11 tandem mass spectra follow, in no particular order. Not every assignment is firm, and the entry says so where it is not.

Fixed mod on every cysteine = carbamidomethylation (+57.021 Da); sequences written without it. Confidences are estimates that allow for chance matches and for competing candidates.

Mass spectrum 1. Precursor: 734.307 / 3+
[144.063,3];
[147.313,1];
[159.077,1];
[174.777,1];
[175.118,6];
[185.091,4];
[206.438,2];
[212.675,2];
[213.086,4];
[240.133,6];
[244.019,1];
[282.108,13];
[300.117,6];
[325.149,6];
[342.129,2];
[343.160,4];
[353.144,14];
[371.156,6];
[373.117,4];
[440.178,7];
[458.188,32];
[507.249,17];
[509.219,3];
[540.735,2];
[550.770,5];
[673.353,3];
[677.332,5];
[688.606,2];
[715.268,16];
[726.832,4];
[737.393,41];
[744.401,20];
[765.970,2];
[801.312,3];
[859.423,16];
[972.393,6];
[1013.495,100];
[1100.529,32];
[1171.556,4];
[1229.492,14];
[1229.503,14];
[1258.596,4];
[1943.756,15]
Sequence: GTVPGSTPCDPN[Deamidated]SGSCYCKR
Chance of being right: 0.75
Close rivals: something else [0.25]
Assigned peaks:
[144.063,3] (none);
[147.313,1] (none);
[159.077,1] (b2);
[174.777,1] (none);
[175.118,6] (y1);
[185.091,4] (none);
[206.438,2] (none);
[212.675,2] (none);
[213.086,4] (none);
[240.133,6] (b3-H2O);
[244.019,1] (none);
[282.108,13] (none);
[300.117,6] (none);
[325.149,6] (none);
[342.129,2] (none);
[343.160,4] (none);
[353.144,14] (none);
[371.156,6] (none);
[373.117,4] (none);
[440.178,7] (none);
[458.188,32] (none);
[507.249,17] (none);
[509.219,3] (y8++);
[540.735,2] (none);
[550.770,5] (none);
[673.353,3] (none);
[677.332,5] (none);
[688.606,2] (none);
[715.268,16] (none);
[726.832,4] (none);
[737.393,41] (none);
[744.401,20] (none);
[765.970,2] (none);
[801.312,3] (y13++);
[859.423,16] (none);
[972.393,6] (b10);
[1013.495,100] (none);
[1100.529,32] (none);
[1171.556,4] (none);
[1229.492,14] (none);
[1229.503,14] (y10);
[1258.596,4] (none);
[1943.756,15] (y17)

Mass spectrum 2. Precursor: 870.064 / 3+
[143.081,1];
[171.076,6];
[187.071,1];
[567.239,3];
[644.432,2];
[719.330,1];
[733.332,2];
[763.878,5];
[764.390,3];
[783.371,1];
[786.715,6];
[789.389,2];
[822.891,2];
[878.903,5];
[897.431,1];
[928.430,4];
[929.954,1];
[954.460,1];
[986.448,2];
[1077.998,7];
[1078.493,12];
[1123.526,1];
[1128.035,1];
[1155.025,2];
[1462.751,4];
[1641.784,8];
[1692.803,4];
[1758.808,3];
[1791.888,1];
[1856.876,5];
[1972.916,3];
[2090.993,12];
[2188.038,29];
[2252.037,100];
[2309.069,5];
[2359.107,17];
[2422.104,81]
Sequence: GEP[Oxidation]GPP[Oxidation]ADVDDCPRIPGLP[Oxidation]GAP[Oxidation]GM[Oxidation]R
Chance of being right: 0.25
Close rivals: GEP[Oxidation]GPP[Oxidation]ADVDDCPRIP[Oxidation]GLP[Oxidation]GAP[Oxidation]GMR [0.10]; something else [0.65]
Assigned peaks (best match):
[143.081,1] (internal P[Oxidation]G-CO);
[171.076,6] (internal P[Oxidation]G);
[187.071,1] (b2);
[567.239,3] (b6);
[644.432,2] (none);
[719.330,1] (none);
[733.332,2] (y7);
[763.878,5] (y14++);
[764.390,3] (none);
[783.371,1] (none);
[786.715,6] (none);
[789.389,2] (none);
[822.891,2] (none);
[878.903,5] (y16++);
[897.431,1] (none);
[928.430,4] (y17++);
[929.954,1] (none);
[954.460,1] (none);
[986.448,2] (b19-NH3++);
[1077.998,7] (y20++);
[1078.493,12] (y20++ iso1);
[1123.526,1] (none);
[1128.035,1] (none);
[1155.025,2] (y22++);
[1462.751,4] (y14-CH4SO);
[1641.784,8] (y15);
[1692.803,4] (y16-CH4SO);
[1758.808,3] (none);
[1791.888,1] (none);
[1856.876,5] (none);
[1972.916,3] (none);
[2090.993,12] (y20-CH4SO);
[2188.038,29] (y21-CH4SO);
[2252.037,100] (y21);
[2309.069,5] (y22);
[2359.107,17] (none);
[2422.104,81] (y23)

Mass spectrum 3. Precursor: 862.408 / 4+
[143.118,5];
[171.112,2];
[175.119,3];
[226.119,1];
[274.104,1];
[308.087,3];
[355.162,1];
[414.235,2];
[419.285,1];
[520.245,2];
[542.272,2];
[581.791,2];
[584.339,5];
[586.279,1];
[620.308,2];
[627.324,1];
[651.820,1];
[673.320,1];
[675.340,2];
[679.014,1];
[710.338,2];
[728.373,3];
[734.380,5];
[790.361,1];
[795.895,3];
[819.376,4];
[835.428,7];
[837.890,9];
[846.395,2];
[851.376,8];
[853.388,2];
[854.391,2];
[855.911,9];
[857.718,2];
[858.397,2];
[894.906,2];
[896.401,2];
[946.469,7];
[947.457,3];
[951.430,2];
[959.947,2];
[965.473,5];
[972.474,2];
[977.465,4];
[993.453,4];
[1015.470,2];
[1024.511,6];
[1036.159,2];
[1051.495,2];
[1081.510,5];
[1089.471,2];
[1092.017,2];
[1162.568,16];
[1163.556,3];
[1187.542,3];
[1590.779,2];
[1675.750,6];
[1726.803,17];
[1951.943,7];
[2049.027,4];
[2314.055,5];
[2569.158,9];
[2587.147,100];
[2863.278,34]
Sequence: unidentified

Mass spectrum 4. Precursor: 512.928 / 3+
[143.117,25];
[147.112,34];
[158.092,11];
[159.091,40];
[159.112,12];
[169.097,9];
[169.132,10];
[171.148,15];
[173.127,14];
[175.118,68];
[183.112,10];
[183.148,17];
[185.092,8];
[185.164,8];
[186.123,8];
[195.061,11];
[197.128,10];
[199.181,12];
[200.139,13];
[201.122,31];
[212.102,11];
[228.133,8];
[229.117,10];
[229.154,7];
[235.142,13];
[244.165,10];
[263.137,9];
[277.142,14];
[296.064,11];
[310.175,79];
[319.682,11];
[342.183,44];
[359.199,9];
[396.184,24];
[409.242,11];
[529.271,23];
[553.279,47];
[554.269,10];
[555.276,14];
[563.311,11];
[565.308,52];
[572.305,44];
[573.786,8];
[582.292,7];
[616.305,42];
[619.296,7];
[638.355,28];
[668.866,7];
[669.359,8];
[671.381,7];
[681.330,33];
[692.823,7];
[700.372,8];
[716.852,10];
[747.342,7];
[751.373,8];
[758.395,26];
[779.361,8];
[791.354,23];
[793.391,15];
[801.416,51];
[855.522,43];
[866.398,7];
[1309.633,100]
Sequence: SRK[Formyl]ESYSVYVYK
Chance of being right: 0.85
Close rivals: something else [0.15]
Assigned peaks:
[143.117,25] (none);
[147.112,34] (y1);
[158.092,11] (none);
[159.091,40] (none);
[159.112,12] (none);
[169.097,9] (none);
[169.132,10] (none);
[171.148,15] (none);
[173.127,14] (none);
[175.118,68] (none);
[183.112,10] (none);
[183.148,17] (none);
[185.092,8] (none);
[185.164,8] (none);
[186.123,8] (none);
[195.061,11] (none);
[197.128,10] (none);
[199.181,12] (none);
[200.139,13] (none);
[201.122,31] (none);
[212.102,11] (none);
[228.133,8] (none);
[229.117,10] (none);
[229.154,7] (none);
[235.142,13] (none);
[244.165,10] (none);
[263.137,9] (none);
[277.142,14] (none);
[296.064,11] (none);
[310.175,79] (y2);
[319.682,11] (none);
[342.183,44] (none);
[359.199,9] (none);
[396.184,24] (none);
[409.242,11] (y3);
[529.271,23] (b4);
[553.279,47] (none);
[554.269,10] (none);
[555.276,14] (y4-NH3);
[563.311,11] (none);
[565.308,52] (none);
[572.305,44] (y4);
[573.786,8] (none);
[582.292,7] (none);
[616.305,42] (b5);
[619.296,7] (none);
[638.355,28] (none);
[668.866,7] (none);
[669.359,8] (none);
[671.381,7] (y5);
[681.330,33] (none);
[692.823,7] (none);
[700.372,8] (none);
[716.852,10] (y11-NH3++);
[747.342,7] (none);
[751.373,8] (a6);
[758.395,26] (y6);
[779.361,8] (b6);
[791.354,23] (none);
[793.391,15] (none);
[801.416,51] (none);
[855.522,43] (none);
[866.398,7] (b7);
[1309.633,100] (none)

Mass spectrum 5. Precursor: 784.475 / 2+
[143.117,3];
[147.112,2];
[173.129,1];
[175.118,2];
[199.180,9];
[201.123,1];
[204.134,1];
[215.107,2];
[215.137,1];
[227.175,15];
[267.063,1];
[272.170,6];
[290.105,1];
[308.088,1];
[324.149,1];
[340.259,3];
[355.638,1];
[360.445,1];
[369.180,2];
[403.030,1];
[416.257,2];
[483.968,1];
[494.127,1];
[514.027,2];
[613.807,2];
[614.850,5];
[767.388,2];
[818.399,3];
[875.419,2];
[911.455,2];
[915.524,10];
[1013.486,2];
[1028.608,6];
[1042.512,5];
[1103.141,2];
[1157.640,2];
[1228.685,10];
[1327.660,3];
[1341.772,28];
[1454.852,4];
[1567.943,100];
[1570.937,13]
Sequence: ILLAELE[Methyl]QLK[Methyl]GQGK
Chance of being right: 0.80
Close rivals: something else [0.20]
Assigned peaks:
[143.117,3] (none);
[147.112,2] (y1);
[173.129,1] (none);
[175.118,2] (none);
[199.180,9] (a2);
[201.123,1] (none);
[204.134,1] (y2);
[215.107,2] (none);
[215.137,1] (none);
[227.175,15] (b2);
[267.063,1] (none);
[272.170,6] (none);
[290.105,1] (none);
[308.088,1] (none);
[324.149,1] (none);
[340.259,3] (b3);
[355.638,1] (none);
[360.445,1] (none);
[369.180,2] (none);
[403.030,1] (none);
[416.257,2] (none);
[483.968,1] (none);
[494.127,1] (none);
[514.027,2] (none);
[613.807,2] (none);
[614.850,5] (y11++);
[767.388,2] (none);
[818.399,3] (none);
[875.419,2] (none);
[911.455,2] (none);
[915.524,10] (y8);
[1013.486,2] (none);
[1028.608,6] (y9);
[1042.512,5] (none);
[1103.141,2] (none);
[1157.640,2] (y10);
[1228.685,10] (y11);
[1327.660,3] (none);
[1341.772,28] (y12);
[1454.852,4] (y13);
[1567.943,100] (prec);
[1570.937,13] (none)

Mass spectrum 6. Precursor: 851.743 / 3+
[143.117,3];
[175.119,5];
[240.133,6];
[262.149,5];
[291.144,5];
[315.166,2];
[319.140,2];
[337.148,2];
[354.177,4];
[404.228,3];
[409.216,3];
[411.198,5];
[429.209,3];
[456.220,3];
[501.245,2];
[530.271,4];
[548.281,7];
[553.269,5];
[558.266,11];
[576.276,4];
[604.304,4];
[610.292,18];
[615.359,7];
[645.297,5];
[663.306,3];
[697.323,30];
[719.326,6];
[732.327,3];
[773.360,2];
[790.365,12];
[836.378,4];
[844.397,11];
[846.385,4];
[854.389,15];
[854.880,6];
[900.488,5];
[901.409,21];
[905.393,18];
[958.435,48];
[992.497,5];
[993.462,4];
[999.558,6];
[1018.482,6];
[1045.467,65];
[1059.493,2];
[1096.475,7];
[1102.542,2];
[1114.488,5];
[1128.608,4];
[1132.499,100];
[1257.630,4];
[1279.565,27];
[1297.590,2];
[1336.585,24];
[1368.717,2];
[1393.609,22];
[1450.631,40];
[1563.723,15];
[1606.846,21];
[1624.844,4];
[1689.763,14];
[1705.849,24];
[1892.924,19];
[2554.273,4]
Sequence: VK[Methyl]VWTSGQVEEYDLDADDINSR
Chance of being right: 0.35
Close rivals: something else [0.65]
Assigned peaks:
[143.117,3] (none);
[175.119,5] (y1);
[240.133,6] (none);
[262.149,5] (y2);
[291.144,5] (none);
[315.166,2] (none);
[319.140,2] (none);
[337.148,2] (none);
[354.177,4] (none);
[404.228,3] (none);
[409.216,3] (none);
[411.198,5] (none);
[429.209,3] (none);
[456.220,3] (none);
[501.245,2] (none);
[530.271,4] (none);
[548.281,7] (none);
[553.269,5] (none);
[558.266,11] (none);
[576.276,4] (none);
[604.304,4] (y5);
[610.292,18] (none);
[615.359,7] (none);
[645.297,5] (none);
[663.306,3] (none);
[697.323,30] (none);
[719.326,6] (y6);
[732.327,3] (none);
[773.360,2] (none);
[790.365,12] (y7);
[836.378,4] (none);
[844.397,11] (none);
[846.385,4] (none);
[854.389,15] (none);
[854.880,6] (none);
[900.488,5] (b8);
[901.409,21] (none);
[905.393,18] (y8);
[958.435,48] (none);
[992.497,5] (none);
[993.462,4] (none);
[999.558,6] (b9);
[1018.482,6] (y9);
[1045.467,65] (none);
[1059.493,2] (none);
[1096.475,7] (none);
[1102.542,2] (none);
[1114.488,5] (none);
[1128.608,4] (b10);
[1132.499,100] (none);
[1257.630,4] (b11);
[1279.565,27] (none);
[1297.590,2] (none);
[1336.585,24] (none);
[1368.717,2] (none);
[1393.609,22] (none);
[1450.631,40] (none);
[1563.723,15] (none);
[1606.846,21] (none);
[1624.844,4] (none);
[1689.763,14] (none);
[1705.849,24] (none);
[1892.924,19] (none);
[2554.273,4] (none)

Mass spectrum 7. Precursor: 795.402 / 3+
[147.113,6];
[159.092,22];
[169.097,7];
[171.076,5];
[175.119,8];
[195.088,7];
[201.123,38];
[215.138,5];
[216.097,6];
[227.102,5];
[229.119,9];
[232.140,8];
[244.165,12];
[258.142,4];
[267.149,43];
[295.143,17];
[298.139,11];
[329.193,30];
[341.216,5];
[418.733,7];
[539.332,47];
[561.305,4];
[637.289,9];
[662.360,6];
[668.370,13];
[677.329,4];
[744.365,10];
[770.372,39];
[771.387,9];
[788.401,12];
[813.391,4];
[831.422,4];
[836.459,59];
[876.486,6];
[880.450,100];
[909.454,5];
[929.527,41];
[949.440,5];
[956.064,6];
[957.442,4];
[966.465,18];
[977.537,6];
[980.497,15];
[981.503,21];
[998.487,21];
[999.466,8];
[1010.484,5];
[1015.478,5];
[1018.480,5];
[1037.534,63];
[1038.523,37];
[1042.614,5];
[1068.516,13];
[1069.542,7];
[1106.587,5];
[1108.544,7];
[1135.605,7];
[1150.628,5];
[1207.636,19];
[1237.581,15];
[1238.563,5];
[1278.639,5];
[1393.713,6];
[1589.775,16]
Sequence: GHPDPKLSWSQ[Deamidated]LGGSPAEPIPGR
Chance of being right: 0.80
Close rivals: GHPDPKLSWSQLGGSPAEPIPGR picked at isotope +1 [0.10]
Assigned peaks (best match):
[147.113,6] (none);
[159.092,22] (immonium W);
[169.097,7] (none);
[171.076,5] (none);
[175.119,8] (y1);
[195.088,7] (b2);
[201.123,38] (none);
[215.138,5] (none);
[216.097,6] (none);
[227.102,5] (none);
[229.119,9] (none);
[232.140,8] (y2);
[244.165,12] (none);
[258.142,4] (none);
[267.149,43] (none);
[295.143,17] (none);
[298.139,11] (internal PAE);
[329.193,30] (y3);
[341.216,5] (none);
[418.733,7] (y8++);
[539.332,47] (y5);
[561.305,4] (none);
[637.289,9] (none);
[662.360,6] (none);
[668.370,13] (y6);
[677.329,4] (none);
[744.365,10] (none);
[770.372,39] (none);
[771.387,9] (none);
[788.401,12] (none);
[813.391,4] (none);
[831.422,4] (none);
[836.459,59] (y8);
[876.486,6] (none);
[880.450,100] (none);
[909.454,5] (none);
[929.527,41] (none);
[949.440,5] (none);
[956.064,6] (none);
[957.442,4] (none);
[966.465,18] (none);
[977.537,6] (none);
[980.497,15] (none);
[981.503,21] (none);
[998.487,21] (none);
[999.466,8] (none);
[1010.484,5] (none);
[1015.478,5] (none);
[1018.480,5] (none);
[1037.534,63] (y11);
[1038.523,37] (y20-NH3++);
[1042.614,5] (none);
[1068.516,13] (b21-NH3++);
[1069.542,7] (none);
[1106.587,5] (none);
[1108.544,7] (none);
[1135.605,7] (none);
[1150.628,5] (y12);
[1207.636,19] (none);
[1237.581,15] (none);
[1238.563,5] (none);
[1278.639,5] (none);
[1393.713,6] (none);
[1589.775,16] (none)

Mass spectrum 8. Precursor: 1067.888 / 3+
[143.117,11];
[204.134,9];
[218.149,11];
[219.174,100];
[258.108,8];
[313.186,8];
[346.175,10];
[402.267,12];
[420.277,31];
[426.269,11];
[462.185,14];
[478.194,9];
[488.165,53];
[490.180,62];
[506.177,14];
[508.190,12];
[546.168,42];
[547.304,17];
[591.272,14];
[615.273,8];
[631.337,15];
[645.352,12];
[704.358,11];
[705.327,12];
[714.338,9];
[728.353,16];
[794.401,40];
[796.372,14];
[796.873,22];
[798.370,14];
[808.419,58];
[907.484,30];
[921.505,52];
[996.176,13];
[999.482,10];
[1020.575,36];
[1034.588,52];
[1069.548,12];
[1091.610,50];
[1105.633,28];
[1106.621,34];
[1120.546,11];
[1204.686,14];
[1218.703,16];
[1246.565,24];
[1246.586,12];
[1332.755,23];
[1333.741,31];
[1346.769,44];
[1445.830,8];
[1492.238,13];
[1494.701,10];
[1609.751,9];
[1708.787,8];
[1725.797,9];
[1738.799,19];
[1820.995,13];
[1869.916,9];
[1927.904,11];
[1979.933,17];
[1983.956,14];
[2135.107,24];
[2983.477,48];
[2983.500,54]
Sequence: NKDQEVNFQE[Methyl]YVTFLGALALIYNEALKG
Chance of being right: 0.15
Close rivals: NK[Methyl]DQEVNFQEYVTFLGALALIYNEALKG [0.10]; something else [0.75]
Assigned peaks (best match):
[143.117,11] (none);
[204.134,9] (y2);
[218.149,11] (none);
[219.174,100] (none);
[258.108,8] (none);
[313.186,8] (internal GALA);
[346.175,10] (none);
[402.267,12] (none);
[420.277,31] (none);
[426.269,11] (none);
[462.185,14] (none);
[478.194,9] (internal YNEA);
[488.165,53] (none);
[490.180,62] (none);
[506.177,14] (none);
[508.190,12] (none);
[546.168,42] (none);
[547.304,17] (none);
[591.272,14] (none);
[615.273,8] (b5);
[631.337,15] (y6);
[645.352,12] (none);
[704.358,11] (none);
[705.327,12] (b11++);
[714.338,9] (b6);
[728.353,16] (none);
[794.401,40] (y7);
[796.372,14] (b13-H2O++);
[796.873,22] (b13-NH3++);
[798.370,14] (none);
[808.419,58] (none);
[907.484,30] (y8);
[921.505,52] (none);
[996.176,13] (none);
[999.482,10] (b17++);
[1020.575,36] (y9);
[1034.588,52] (none);
[1069.548,12] (none);
[1091.610,50] (y10);
[1105.633,28] (none);
[1106.621,34] (none);
[1120.546,11] (none);
[1204.686,14] (y11);
[1218.703,16] (none);
[1246.565,24] (b10);
[1246.586,12] (none);
[1332.755,23] (y13);
[1333.741,31] (none);
[1346.769,44] (none);
[1445.830,8] (y14);
[1492.238,13] (none);
[1494.701,10] (none);
[1609.751,9] (b13);
[1708.787,8] (none);
[1725.797,9] (none);
[1738.799,19] (b14-H2O);
[1820.995,13] (none);
[1869.916,9] (b15);
[1927.904,11] (none);
[1979.933,17] (b17-H2O);
[1983.956,14] (none);
[2135.107,24] (none);
[2983.477,48] (none);
[2983.500,54] (none)

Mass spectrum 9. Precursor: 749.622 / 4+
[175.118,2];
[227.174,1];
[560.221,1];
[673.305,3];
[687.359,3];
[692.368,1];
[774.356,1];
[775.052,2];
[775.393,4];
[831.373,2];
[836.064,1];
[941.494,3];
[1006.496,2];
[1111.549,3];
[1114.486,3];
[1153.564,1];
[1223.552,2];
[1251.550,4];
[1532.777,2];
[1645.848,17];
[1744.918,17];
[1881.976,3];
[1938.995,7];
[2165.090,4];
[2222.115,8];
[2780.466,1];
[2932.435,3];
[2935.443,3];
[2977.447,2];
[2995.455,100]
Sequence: M[Oxidation]LE[Dehydrated]MGITGPEGHVLSRPEELEAEAVFR
Chance of being right: 0.20
Close rivals: MLE[Dehydrated]M[Oxidation]GITGPEGHVLSRPEELEAEAVFR [0.15]; something else [0.65]
Assigned peaks (best match):
[175.118,2] (y1);
[227.174,1] (none);
[560.221,1] (b5);
[673.305,3] (b6);
[687.359,3] (none);
[692.368,1] (y6);
[774.356,1] (b7);
[775.052,2] (y21+++);
[775.393,4] (y21+++ iso1);
[831.373,2] (b8);
[836.064,1] (none);
[941.494,3] (y16++);
[1006.496,2] (none);
[1111.549,3] (y20++);
[1114.486,3] (b11);
[1153.564,1] (y21-NH3++);
[1223.552,2] (a12);
[1251.550,4] (b12);
[1532.777,2] (y13);
[1645.848,17] (y14);
[1744.918,17] (y15);
[1881.976,3] (y16);
[1938.995,7] (y17);
[2165.090,4] (y19);
[2222.115,8] (y20);
[2780.466,1] (none);
[2932.435,3] (none);
[2935.443,3] (none);
[2977.447,2] (none);
[2995.455,100] (prec)

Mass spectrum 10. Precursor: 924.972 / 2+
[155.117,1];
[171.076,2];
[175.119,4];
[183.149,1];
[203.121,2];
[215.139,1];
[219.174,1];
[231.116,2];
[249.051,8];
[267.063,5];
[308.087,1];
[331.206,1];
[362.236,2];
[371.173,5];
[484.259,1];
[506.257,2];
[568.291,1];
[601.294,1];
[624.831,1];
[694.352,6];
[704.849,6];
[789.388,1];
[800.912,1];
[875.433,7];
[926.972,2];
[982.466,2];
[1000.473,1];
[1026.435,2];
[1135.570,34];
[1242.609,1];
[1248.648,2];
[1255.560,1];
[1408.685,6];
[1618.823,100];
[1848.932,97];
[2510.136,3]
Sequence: VMPICLPSK[Methyl]DYAEVGR
Chance of being right: 0.65
Close rivals: VMPICLPSKD[Methyl]YAEVGR [0.20]; something else [0.15]
Assigned peaks (best match):
[155.117,1] (none);
[171.076,2] (none);
[175.119,4] (y1);
[183.149,1] (none);
[203.121,2] (a2);
[215.139,1] (none);
[219.174,1] (none);
[231.116,2] (b2);
[249.051,8] (none);
[267.063,5] (none);
[308.087,1] (none);
[331.206,1] (y3);
[362.236,2] (none);
[371.173,5] (internal PIC);
[484.259,1] (internal PICL);
[506.257,2] (none);
[568.291,1] (y10++);
[601.294,1] (none);
[624.831,1] (y11++);
[694.352,6] (y6);
[704.849,6] (y12++);
[789.388,1] (none);
[800.912,1] (y14-H2O++);
[875.433,7] (y15++);
[926.972,2] (none);
[982.466,2] (none);
[1000.473,1] (none);
[1026.435,2] (none);
[1135.570,34] (y10);
[1242.609,1] (none);
[1248.648,2] (y11);
[1255.560,1] (none);
[1408.685,6] (y12);
[1618.823,100] (y14);
[1848.932,97] (prec);
[2510.136,3] (none)

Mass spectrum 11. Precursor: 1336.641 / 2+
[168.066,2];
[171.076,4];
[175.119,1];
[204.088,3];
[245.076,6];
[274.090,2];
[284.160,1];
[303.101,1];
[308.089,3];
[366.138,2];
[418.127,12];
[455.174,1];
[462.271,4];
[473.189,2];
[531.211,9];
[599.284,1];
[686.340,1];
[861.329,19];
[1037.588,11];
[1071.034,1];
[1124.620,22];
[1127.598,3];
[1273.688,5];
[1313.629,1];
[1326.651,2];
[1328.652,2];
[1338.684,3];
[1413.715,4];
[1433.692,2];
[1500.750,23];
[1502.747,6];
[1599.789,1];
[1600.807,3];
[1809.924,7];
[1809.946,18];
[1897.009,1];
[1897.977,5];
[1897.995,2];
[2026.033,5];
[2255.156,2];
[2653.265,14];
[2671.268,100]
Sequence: not identified

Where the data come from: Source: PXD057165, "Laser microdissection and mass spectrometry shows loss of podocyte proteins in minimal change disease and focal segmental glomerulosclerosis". Source species: Homo sapiens. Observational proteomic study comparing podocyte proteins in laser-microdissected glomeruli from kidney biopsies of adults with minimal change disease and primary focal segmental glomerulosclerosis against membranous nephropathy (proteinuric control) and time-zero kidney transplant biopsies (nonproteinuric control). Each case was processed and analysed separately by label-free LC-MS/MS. Proteins were proteolysed with trypsin. Mass spectrometer: Q Exactive.